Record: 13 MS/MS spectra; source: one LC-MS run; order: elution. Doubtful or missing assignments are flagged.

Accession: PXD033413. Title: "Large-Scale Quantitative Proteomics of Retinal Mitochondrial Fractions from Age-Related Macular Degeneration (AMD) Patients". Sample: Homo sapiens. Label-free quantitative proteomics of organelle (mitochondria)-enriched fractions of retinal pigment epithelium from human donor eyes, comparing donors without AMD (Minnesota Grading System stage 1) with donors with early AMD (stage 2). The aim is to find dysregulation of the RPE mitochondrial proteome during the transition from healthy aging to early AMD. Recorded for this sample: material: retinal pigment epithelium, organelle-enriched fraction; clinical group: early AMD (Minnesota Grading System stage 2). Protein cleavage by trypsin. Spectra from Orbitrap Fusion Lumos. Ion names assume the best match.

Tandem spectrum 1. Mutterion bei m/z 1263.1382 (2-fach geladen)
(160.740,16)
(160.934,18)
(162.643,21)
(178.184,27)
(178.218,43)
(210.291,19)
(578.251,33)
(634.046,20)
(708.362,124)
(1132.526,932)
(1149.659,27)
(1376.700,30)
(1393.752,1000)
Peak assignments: b10 (1132.53), y13 (1393.75)
Peptide: PSSC(cam)LASRC(cam)LPGEQILAWAPGVR
Chance of being right: 60%
Next best: other (prob. 40%)

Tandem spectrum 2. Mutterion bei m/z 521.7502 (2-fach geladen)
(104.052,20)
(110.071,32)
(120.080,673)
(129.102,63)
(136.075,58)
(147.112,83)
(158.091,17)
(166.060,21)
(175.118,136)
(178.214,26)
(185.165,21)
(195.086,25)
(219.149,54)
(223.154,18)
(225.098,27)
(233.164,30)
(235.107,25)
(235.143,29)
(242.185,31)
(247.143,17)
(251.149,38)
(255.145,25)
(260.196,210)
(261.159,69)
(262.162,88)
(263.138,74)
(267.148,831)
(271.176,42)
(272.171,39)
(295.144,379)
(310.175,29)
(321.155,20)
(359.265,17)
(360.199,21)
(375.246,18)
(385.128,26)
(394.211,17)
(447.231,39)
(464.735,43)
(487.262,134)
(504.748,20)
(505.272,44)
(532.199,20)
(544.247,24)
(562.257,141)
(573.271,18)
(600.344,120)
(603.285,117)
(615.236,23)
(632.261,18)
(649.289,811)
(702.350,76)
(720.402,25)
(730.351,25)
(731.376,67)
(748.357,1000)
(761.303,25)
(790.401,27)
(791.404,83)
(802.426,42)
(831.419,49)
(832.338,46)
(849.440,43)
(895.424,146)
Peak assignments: F immonium (120.08), y1-NH3 (158.09), y1 (175.12), FV-CO internal (219.15), FV internal (247.14), a2 (267.15), b2 (295.14), y3 (360.20), b3 (394.21), y4 (447.23), y5-H2O (544.25), y5 (562.26), y6-NH3 (632.26), y6 (649.29), y7-H2O (730.35), y7 (748.36), y8 (895.42)
Peptide: FFVSS(fo)SQGR
Chance of being right: 85%
Next best: other (prob. 15%)

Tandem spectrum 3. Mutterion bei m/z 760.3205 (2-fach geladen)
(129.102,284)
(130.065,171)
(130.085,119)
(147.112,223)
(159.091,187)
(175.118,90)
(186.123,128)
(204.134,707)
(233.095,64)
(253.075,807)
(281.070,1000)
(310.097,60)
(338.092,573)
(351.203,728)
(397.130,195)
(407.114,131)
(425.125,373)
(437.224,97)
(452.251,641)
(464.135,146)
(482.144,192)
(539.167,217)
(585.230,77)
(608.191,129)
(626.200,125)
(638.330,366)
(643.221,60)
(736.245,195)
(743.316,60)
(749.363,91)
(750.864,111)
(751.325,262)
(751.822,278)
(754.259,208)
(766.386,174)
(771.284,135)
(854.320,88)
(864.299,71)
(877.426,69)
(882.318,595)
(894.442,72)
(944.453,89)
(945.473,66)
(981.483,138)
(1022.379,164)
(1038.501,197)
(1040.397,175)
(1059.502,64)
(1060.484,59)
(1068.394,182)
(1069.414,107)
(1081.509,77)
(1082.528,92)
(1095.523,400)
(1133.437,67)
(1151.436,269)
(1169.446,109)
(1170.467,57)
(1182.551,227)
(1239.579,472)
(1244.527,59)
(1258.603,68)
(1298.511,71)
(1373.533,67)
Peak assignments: y1-H2O (129.10), y1-NH3 (130.09), y1 (147.11), W immonium (159.09), y2-H2O (186.12), y2 (204.13), a2 (253.08), b2 (281.07), a3 (310.10), b3 (338.09), y3 (351.20), a4 (397.13), b4-H2O (407.11), b4 (425.13), y4 (452.25), b5-H2O (464.14), b5 (482.14), b6 (539.17), b11 2+ (585.23), b7-H2O (608.19), b7 (626.20), y5 (638.33), b8-H2O (736.25), y6-NH3 (749.36), precursor-H2O 2+ (751.33), precursor-H2O 2+ M+1 (751.82), b8 (754.26), y6 (766.39), a9 (854.32), b9-H2O (864.30), y7-NH3 (877.43), b9 (882.32), y7 (894.44), y8 (981.48), y9 (1038.50), a10 (1040.40), b10 (1068.39), y10 (1095.52), b11-H2O (1151.44), b11 (1169.45), y11 (1182.55), y12 (1239.58), b12-H2O (1298.51), b13 (1373.53)
Peptide: C(pyrocam)HGSGGSQQWTFGK
Chance of being right: 75%
Next best: other (prob. 25%)

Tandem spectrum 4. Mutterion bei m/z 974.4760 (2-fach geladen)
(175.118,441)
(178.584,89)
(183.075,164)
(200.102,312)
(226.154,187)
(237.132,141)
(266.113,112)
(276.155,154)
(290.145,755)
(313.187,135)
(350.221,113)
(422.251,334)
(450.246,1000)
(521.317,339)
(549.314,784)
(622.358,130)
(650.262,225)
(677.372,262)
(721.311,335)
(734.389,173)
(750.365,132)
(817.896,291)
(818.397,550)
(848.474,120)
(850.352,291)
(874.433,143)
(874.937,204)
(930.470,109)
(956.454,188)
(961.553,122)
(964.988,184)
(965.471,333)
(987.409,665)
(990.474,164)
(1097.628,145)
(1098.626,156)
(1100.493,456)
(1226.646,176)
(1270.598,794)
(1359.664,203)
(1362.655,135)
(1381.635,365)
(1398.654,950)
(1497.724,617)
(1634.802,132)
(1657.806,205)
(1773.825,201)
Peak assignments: y1 (175.12), b2-NH3 (183.08), b2 (200.10), HV internal (237.13), y2 (290.15), b3 (313.19), a4 (422.25), b4 (450.25), a5 (521.32), b5 (549.31), b6 (677.37), y7 (721.31), b7 (734.39), y15 2+ (817.90), y15 2+ M+1 (818.40), y8 (850.35), y16 2+ (874.43), y16 2+ M+1 (874.94), precursor-H2O 2+ (964.99), precursor-NH3 2+ (965.47), y9 (987.41), b10 (1097.63), b10 M+1 (1098.63), y10 (1100.49), b11 (1226.65), y12 (1270.60), y13-NH3 (1381.64), y13 (1398.65), y14 (1497.72), y15 (1634.80), b16 (1657.81)
Peptide: AQLHVQGLLHEAGSTDDR isolated at M+1
Chance of being right: 90%

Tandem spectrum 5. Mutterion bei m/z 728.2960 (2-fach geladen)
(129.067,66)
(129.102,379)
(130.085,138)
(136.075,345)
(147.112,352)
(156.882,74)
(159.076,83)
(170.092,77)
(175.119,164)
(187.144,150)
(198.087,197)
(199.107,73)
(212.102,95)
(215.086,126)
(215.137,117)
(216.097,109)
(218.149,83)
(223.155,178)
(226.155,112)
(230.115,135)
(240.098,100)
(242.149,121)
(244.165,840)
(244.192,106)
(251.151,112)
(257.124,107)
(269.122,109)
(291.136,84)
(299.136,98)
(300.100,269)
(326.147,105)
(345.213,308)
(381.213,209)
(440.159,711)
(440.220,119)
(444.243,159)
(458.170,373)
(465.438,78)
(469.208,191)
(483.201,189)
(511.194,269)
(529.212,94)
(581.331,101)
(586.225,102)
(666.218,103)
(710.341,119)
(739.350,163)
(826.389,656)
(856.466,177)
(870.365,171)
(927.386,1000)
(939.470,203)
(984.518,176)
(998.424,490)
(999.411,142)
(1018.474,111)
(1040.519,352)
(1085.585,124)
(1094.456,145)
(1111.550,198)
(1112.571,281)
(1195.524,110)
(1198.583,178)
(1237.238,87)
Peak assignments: AG internal (129.07), y1-H2O (129.10), y1-NH3 (130.09), Y immonium (136.08), y1 (147.11), GT internal (159.08), GGT-H2O internal (198.09), TP internal (199.11), GTA-H2O internal (212.10), a2 (215.09), GGT internal (216.10), y2-H2O (226.16), GTA internal (230.12), y2 (244.17), b3 (300.10), y3 (345.21), b5-H2O (440.16), b5 (458.17), b6-H2O (511.19), b6 (529.21), b7 (586.23), y6 (710.34), y7 (870.37), y8 (927.39), y9 (998.42)
Peptide: C(pyrocam)VGGTAGC(cam)DSYTPK
Chance of being right: 70%
Next best: other (prob. 30%)

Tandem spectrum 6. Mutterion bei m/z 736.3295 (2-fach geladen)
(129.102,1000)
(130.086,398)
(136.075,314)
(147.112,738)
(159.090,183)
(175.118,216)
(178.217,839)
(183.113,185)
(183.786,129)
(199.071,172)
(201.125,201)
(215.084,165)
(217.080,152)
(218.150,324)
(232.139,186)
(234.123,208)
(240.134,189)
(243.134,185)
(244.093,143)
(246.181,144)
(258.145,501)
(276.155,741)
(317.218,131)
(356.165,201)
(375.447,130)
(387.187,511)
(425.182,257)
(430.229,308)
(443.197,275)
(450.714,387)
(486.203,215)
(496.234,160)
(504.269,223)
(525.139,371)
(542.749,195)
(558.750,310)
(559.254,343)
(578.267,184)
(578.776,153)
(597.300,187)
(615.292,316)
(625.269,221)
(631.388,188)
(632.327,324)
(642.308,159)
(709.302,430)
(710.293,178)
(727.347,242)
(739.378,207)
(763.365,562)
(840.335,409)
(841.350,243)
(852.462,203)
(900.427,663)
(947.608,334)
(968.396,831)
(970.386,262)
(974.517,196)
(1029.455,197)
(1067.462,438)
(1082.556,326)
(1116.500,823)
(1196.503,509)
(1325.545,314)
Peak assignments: y1-H2O (129.10), y1-NH3 (130.09), y1 (147.11), IS-H2O internal (183.11), SE-H2O internal (199.07), IS internal (201.13), a2 (215.08), SE internal (217.08), y2-H2O (258.15), y2 (276.16), b3 (356.17), y3-H2O (387.19), b4-H2O (425.18), b4 (443.20), y7 2+ (450.71), HMQV internal (496.23), y4 (504.27), y9 2+ (558.75), y9 2+ M+1 (559.25), y10 2+ (615.29), y5 (632.33), b6 (709.30), y6 (763.37), b7 (840.34), y7 (900.43), b8 (968.40), y8 (1029.46), b9 (1067.46), y9 (1116.50), b10 (1196.50), b11 (1325.55)
Peptide: C(pyrocam)VISEHMQVEEK
Chance of being right: 75%
Next best: other (prob. 25%)

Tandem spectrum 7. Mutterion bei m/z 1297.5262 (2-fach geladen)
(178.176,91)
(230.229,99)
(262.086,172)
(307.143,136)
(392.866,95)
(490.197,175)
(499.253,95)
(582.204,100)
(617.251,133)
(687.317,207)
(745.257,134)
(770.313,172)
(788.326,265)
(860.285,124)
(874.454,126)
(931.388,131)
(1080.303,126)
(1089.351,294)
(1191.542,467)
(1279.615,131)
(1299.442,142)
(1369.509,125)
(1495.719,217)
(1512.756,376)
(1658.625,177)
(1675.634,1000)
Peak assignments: b2 (262.09), y2 (307.14), b4 (490.20), y4 (582.20), y5 (745.26), b8-H2O (788.33), y6 (860.29), y8 (1089.35), y10-NH3 (1299.44), y13-NH3 (1658.63), y13 (1675.63)
Peptide: TC(cam)LDGSATIPFDQVNDDYC(cam)DC(cam)K
Chance of being right: 90%

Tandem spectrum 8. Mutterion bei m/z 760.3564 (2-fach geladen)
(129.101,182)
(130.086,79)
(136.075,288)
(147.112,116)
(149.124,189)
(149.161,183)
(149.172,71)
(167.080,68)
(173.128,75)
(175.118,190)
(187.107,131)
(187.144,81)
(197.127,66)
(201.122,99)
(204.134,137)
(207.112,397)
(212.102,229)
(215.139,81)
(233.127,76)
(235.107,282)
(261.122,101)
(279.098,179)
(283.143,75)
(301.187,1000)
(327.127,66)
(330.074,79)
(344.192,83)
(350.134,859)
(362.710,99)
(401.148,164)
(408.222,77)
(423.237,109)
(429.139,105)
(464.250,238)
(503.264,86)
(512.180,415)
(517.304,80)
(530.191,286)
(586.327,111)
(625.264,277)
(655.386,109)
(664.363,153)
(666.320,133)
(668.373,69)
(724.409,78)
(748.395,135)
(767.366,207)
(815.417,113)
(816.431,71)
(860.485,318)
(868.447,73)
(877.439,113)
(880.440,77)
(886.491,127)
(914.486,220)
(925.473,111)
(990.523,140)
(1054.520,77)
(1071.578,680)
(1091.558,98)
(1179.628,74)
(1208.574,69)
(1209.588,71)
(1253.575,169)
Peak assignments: y1-H2O (129.10), y1-NH3 (130.09), Y immonium (136.08), y1 (147.11), y2-NH3 (187.11), y2 (204.13), y3 (301.19), b3 (330.07), a4 (401.15), b4 (429.14), y4 (464.25), b5-H2O (512.18), b5 (530.19), b6-H2O (625.26), y7 (748.40), y8 (877.44), y9 (990.52)
Peptide: C(pyrocam)ADVTLEGQVYPGK
Chance of being right: 70%
Next best: other (prob. 30%)

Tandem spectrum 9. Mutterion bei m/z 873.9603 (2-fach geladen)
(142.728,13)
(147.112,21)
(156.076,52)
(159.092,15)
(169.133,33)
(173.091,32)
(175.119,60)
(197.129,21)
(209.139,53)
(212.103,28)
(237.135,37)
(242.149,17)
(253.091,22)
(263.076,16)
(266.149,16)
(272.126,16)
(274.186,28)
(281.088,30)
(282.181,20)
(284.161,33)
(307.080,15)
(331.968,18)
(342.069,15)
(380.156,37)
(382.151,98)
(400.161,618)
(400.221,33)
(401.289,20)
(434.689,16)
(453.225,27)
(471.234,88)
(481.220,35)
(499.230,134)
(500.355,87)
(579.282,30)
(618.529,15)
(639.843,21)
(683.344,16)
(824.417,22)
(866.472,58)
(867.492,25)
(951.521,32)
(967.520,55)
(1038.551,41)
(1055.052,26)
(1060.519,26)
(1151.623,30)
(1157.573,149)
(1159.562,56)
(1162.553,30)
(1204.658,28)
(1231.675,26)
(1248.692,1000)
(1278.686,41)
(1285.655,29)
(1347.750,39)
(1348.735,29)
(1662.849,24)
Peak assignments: VP-CO internal (169.13), AT internal (173.09), y1 (175.12), VP internal (197.13), HV-CO internal (209.14), HV internal (237.14), DH internal (253.09), GDV internal (272.13), PLA internal (282.18), b3-H2O (382.15), b3 (400.16), y3 (401.29), a4 (471.23), b4-H2O (481.22), b4 (499.23), y4 (500.36), y8 (866.47), y9 (967.52), y10 (1038.55), y12-NH3 (1231.68), y12 (1248.69), y13 (1347.75)
Peptide: FDHVPLATPN(-nh3)GDVLIR
Chance of being right: 70%
Next best: other (prob. 30%)

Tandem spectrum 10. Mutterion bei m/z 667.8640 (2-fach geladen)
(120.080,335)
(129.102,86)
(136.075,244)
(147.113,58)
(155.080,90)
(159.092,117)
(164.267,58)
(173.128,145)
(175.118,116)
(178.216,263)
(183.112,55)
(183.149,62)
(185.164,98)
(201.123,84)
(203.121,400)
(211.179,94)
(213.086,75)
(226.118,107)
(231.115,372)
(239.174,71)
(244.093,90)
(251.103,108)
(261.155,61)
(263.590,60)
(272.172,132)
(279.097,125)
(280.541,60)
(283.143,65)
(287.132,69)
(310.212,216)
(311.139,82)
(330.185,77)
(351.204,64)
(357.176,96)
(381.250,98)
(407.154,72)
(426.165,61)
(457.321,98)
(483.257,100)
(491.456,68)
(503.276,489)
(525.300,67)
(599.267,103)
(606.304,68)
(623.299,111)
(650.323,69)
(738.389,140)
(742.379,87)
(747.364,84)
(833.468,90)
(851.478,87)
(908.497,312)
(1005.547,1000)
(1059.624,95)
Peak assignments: PG internal (155.08), y1 (175.12), a2 (203.12), b2 (231.12), y2 (272.17), b3 (330.19), y10 2+ (503.28), y7 (738.39), y8-H2O (833.47), y8 (851.48), y9 (908.50), y10 (1005.55)
Peptide: MVVPGLD(-h2o)GAQIPR
Chance of being right: 85%
Next best: other (prob. 15%)

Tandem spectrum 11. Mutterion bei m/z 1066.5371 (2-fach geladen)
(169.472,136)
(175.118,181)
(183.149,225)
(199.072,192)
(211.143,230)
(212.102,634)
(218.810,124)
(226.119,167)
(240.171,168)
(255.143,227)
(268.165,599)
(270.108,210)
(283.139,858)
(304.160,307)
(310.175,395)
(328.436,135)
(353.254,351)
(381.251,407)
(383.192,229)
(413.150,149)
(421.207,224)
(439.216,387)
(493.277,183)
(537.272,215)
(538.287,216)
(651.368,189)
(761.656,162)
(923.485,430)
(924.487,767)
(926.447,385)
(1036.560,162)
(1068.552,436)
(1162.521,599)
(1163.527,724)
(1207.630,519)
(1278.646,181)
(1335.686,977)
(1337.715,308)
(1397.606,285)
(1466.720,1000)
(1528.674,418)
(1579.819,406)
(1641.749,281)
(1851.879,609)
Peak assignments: b2 (199.07), b3 (270.11), y2 (310.18), y3-H2O (421.21), y3 (439.22), y4 (538.29), y5 (651.37), y8 (923.49), y9 (1036.56), y11 (1207.63), y12 (1278.65), y13 (1335.69), y14 (1466.72), y15 (1579.82)
Peptide: D(-h2o)TAP(ox)GLIMGAGNLGSQLVEYK
Chance of being right: 80%
Next best: D(-h2o)TAPGLIM(ox)GAGNLGSQLVEYK (prob. 5%); other (prob. 15%)
The fragments leave the site open.

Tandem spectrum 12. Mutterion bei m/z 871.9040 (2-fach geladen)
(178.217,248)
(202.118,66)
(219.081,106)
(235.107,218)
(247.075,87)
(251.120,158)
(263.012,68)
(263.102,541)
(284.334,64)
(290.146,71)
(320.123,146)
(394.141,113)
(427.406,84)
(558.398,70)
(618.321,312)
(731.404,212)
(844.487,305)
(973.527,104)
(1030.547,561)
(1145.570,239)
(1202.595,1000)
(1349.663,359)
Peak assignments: DM-CO internal (219.08), a2 (235.11), DM internal (247.08), b2 (263.10), y2 (290.15), FGD internal (320.12), b3 (394.14), y5 (618.32), y6 (731.40), y7 (844.49), y8 (973.53), y9 (1030.55), y10 (1145.57), y11 (1202.60), y12 (1349.66)
Peptide: FDMFGDGELLTQVS(fo)R
Chance of being right: 80%
Next best: FDMFGDGELLT(fo)QVSR (prob. 5%); other (prob. 15%)
The fragments leave the site open.

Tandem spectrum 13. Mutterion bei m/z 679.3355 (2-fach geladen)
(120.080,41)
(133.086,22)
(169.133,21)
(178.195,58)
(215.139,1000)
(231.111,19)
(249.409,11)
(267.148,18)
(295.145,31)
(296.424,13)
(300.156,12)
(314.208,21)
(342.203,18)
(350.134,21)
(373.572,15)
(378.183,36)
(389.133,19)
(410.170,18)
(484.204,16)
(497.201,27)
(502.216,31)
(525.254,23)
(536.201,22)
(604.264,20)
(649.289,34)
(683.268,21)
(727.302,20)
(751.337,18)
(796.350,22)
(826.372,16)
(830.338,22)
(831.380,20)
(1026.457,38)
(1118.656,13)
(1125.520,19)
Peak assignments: F immonium (120.08), y2 (215.14), FF-CO internal (267.15), FF internal (295.15), b3 (300.16), y3 (314.21), SDF internal (350.13), GESD internal (389.13), DFF internal (410.17), b5-H2O (484.20), SDFF internal (497.20), b5 (502.22), b6 (649.29), b7 (796.35), b9-H2O (1026.46), b10-H2O (1125.52)
Peptide: IGESDFFFTVPV
Chance of being right: 99%